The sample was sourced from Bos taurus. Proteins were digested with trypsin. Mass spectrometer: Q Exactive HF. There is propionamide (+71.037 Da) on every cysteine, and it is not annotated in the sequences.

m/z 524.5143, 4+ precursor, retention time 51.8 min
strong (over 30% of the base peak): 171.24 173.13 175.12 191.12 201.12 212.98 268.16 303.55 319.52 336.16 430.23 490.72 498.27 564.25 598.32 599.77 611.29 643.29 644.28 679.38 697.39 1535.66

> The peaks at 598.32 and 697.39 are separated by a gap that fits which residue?
A gap of 99.07 fits valine (V), residue mass 99.07.

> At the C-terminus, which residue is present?
Residue: arginine (R).

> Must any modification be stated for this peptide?
Yes, the peptide is modified: oxidation on M14 and oxidation on M15.

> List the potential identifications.
LTNTPAVISAFSTM(+15.99)M(+15.99)SVHR
Probability correct: 99%

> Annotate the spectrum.
175.12 = y1, 498.27 = y4, 490.72 = y8^2, 564.25 = y9^2, 599.77 = y10^2, 643.29 = y11^2, 430.23 = b4, 598.32 = b6, 697.39 = b7, 611.29 = y11-CH4SO^2, 679.38 = b7-H2O, 173.13 = internal IS-CO, 201.12 = internal IS, 268.16 = internal PAV

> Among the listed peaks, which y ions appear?
y1, y4, y8, y9, y10 and y11.

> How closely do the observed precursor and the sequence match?
From the calculated m/z, 524.5132, an error of +2.0 ppm follows.

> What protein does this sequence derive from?
ATP synthase peripheral stalk subunit OSCP, mitochondrial (ATP5PO, P13621), residues 118 to 136.

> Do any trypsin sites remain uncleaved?
None.